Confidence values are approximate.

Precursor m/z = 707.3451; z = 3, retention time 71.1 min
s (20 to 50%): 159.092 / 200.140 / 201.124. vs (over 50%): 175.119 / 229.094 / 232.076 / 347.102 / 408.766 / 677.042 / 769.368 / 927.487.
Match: AC(cam)DTLLM(ox)C(cam)IVTVMNHGLR
Confidence in the match: low
Fragment assignments: y1 at 175.119, int(VT) at 201.124, b2 at 232.076, b3 at 347.102, y8 at 927.487

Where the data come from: The sample derives from Mus musculus. Experimental condition: strain: GAN-KP gastric cancer cells; material: extracellular vesicles from conditioned medium. Digestion was done with trypsin. The instrument used was Q Exactive.